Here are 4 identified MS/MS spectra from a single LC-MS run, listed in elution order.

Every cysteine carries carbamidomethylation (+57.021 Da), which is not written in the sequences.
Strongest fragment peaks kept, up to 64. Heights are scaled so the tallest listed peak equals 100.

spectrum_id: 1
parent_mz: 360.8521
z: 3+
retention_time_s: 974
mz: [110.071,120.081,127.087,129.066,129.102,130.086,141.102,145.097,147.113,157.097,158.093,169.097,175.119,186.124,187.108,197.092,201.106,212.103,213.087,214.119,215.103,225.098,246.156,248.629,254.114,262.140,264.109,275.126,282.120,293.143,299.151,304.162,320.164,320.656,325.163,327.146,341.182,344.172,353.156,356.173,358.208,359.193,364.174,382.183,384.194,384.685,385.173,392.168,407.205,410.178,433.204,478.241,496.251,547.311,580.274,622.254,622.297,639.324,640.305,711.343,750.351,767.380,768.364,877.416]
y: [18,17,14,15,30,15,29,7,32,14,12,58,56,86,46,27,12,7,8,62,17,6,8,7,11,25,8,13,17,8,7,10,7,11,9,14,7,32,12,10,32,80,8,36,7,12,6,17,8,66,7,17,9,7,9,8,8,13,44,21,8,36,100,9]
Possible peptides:
  VNVGAGSHPN(deam)K (prob. 98%)
Peak identities: 110.071 is imm. H | 129.066 is int(GA) | 129.102 is y1-18 | 130.086 is y1-17 | 147.113 is y1 | 157.097 is int(VG) | 186.124 is a2 | 197.092 is b2-17 | 213.087 is int(PN(deam)) | 214.119 is b2 | 225.098 is int(SH) | 248.629 is y4^2+ | 262.140 is y2 | 264.109 is int(GSH-18) | 282.120 is int(GSH) | 320.656 is y6^2+ | 341.182 is y3-18 | 353.156 is int(AGSH) | 356.173 is y7^2+ | 359.193 is y3 | 384.685 is y8^2+ | 478.241 is y4-18 | 496.251 is y4 | 622.297 is y6-18 | 640.305 is y6 | 711.343 is y7 | 750.351 is y8-18 | 768.364 is y8

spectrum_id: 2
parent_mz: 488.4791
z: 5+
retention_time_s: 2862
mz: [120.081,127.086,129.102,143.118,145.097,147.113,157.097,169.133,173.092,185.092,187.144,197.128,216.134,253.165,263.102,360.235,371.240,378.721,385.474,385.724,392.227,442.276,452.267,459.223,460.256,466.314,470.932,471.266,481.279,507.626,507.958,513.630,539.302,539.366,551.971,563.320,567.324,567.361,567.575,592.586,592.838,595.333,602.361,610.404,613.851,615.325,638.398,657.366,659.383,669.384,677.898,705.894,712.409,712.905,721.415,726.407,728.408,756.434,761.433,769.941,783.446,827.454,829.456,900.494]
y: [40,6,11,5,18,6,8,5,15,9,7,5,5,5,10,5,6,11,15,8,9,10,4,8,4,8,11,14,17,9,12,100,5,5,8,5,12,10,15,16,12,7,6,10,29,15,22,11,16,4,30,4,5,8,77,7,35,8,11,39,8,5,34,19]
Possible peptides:
  ATIRPVFDPSKVRASGPGLERGK (prob. 99%)
Peak identities: 120.081 is imm. F | 129.102 is y1-18 | 145.097 is a2 | 147.113 is y1 | 157.097 is int(PS-28) | 169.133 is int(PV-28) | 173.092 is b2 | 185.092 is int(PS) | 197.128 is int(PV) | 216.134 is int(SK) | 263.102 is int(FD) | 360.235 is y3 | 371.240 is int(TIR) | 378.721 is y7^2+ | 442.276 is b4 | 452.267 is y13^3+ | 459.223 is int(PVFD) | 466.314 is int(IRPV) | 471.266 is y4-18 | 481.279 is y14^3+ | 513.630 is b14^3+ | 551.971 is y16^3+ | 602.361 is y5 | 610.404 is a6 | 613.851 is y12^2+ | 638.398 is b6 | 659.383 is y6 | 669.384 is y13-17^2+ | 677.898 is y13^2+ | 712.409 is y14-18^2+ | 712.905 is y14-17^2+ | 721.415 is y14^2+ | 756.434 is y7 | 761.433 is b14-17^2+ | 769.941 is b14^2+ | 827.454 is y16^2+ | 900.494 is b8

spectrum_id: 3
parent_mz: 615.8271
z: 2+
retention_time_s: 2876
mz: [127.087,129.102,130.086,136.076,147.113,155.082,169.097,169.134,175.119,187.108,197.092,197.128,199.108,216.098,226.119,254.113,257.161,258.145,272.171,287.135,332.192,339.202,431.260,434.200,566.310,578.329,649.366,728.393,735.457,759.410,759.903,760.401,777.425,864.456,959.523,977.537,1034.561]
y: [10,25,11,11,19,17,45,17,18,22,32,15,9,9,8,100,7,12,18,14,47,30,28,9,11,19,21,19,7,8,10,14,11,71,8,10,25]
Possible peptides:
  (ac)-GPGLSQAFVGQK (prob. 99%)
Peak identities: 127.087 is int(PG-28) | 129.102 is y1-18 | 130.086 is y1-17 | 147.113 is y1 | 155.082 is int(PG) | 169.097 is a2 | 197.092 is b2 | 216.098 is int(SQ) | 226.119 is a3 | 254.113 is b3 | 257.161 is y2-18 | 258.145 is y2-17 | 287.135 is int(SQA) | 332.192 is y3 | 431.260 is y4 | 434.200 is int(SQAF) | 566.310 is y11^2+ | 578.329 is y5 | 649.366 is y6 | 760.401 is y7-17 | 777.425 is y7 | 864.456 is y8 | 959.523 is y9-18 | 977.537 is y9 | 1034.561 is y10

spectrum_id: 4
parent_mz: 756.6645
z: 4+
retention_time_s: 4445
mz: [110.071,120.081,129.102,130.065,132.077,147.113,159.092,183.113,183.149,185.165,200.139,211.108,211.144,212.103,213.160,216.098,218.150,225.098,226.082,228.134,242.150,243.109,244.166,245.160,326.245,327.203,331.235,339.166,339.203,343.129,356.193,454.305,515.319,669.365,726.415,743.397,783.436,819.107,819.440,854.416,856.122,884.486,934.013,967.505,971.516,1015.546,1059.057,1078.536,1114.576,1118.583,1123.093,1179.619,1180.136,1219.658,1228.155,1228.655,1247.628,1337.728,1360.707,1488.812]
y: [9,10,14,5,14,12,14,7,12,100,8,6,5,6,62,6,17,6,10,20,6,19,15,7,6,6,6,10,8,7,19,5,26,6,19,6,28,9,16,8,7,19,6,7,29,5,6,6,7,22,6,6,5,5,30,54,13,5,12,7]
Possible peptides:
  LVLNQPLQSYHQLKLEFSTGPNPSIAK picked at isotope +1 (prob. 85%)
Peak identities: 110.071 is imm. H | 120.081 is imm. F | 129.102 is y1-18 | 147.113 is y1 | 183.149 is int(PL-28) | 185.165 is a2 | 200.139 is y2-18 | 211.144 is int(PL) | 212.103 is int(PN) | 213.160 is b2 | 216.098 is int(QS) | 218.150 is y2 | 228.134 is int(LN) | 242.150 is int(LQ) | 243.109 is int(NQ) | 326.245 is b3 | 327.203 is int(VLN) | 331.235 is y3 | 339.203 is int(QPL) | 356.193 is int(LNQ) | 515.319 is y5 | 726.415 is y7 | 783.436 is y8 | 819.107 is y22^3+ | 819.440 is y22^3+ isotope | 884.486 is y9 | 934.013 is y17^2+ | 971.516 is y10 | 1015.546 is y18^2+ | 1059.057 is y19^2+ | 1114.576 is y20-17^2+ | 1118.583 is y11 | 1123.093 is y20^2+ | 1179.619 is y21^2+ | 1228.155 is y22^2+ | 1228.655 is y22^2+ isotope | 1247.628 is y12 | 1360.707 is y13 | 1488.812 is y14

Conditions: The origin of the sample is Homo sapiens. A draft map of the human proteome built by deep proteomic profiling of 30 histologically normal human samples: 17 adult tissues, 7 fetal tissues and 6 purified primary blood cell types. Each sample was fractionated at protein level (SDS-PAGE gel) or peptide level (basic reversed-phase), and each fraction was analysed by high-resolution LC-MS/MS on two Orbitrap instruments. The digest was prepared with trypsin. Precursor fragmentation: HCD.